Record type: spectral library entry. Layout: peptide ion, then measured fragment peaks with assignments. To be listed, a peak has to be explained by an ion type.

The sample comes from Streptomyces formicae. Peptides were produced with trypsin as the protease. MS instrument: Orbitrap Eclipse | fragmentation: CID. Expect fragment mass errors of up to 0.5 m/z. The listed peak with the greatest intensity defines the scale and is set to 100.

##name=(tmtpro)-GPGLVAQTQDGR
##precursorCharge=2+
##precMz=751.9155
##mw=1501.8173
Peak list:
232.1, 25% = y(2)
362.3, 26% = b(1)
576.4, 10% = y(5)
629.4, 26% = b(4)
704.3, 11% = y(6)
728.5, 37% = b(5)
742.9, 50% = parent-H2O²⁺
775.4, 26% = y(7)
799.5, 20% = b(6)
874.5, 20% = y(8)
927.6, 22% = b(7)
1028.6, 7% = b(8)
1141.7, 63% = y(11)
1142.7, 9% = y(11) 13C
1156.6, 7% = b(9)
1271.7, 100% = b(10)
1272.7, 13% = b(10) 13C
1328.7, 11% = b(11)
//
Probability: 0.99

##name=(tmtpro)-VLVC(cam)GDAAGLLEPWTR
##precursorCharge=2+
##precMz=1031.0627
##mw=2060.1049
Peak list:
376.3, 13% = a(1)
404.3, 37% = b(1)
517.4, 40% = b(2)
542.3, 8% = y(4)-NH3
559.3, 78% = y(4)
616.4, 41% = b(3)
688.4, 13% = y(5)
776.5, 15% = b(4)
801.4, 12% = y(6)
914.6, 7% = y(7)
948.6, 79% = b(6)
949.6, 7% = b(6) 13C
971.5, 24% = y(8)
1019.6, 9% = b(7)
1042.5, 13% = y(9)
1090.6, 32% = b(8)
1113.6, 92% = y(10)
1114.6, 21% = y(10) 13C
1147.7, 23% = b(9)
1228.7, 8% = y(11)
1260.7, 26% = b(10)
1285.7, 34% = y(12)
1373.8, 32% = b(11)
1428.7, 8% = y(13)-NH3
1445.7, 92% = y(13)
1446.7, 21% = y(13) 13C
1502.8, 100% = b(12)
1503.9, 16% = b(12) 13C
1544.8, 52% = y(14)
1545.8, 10% = y(14) 13C
1657.9, 99% = y(15)
1658.9, 22% = y(15) 13C
//
Probability: 0.99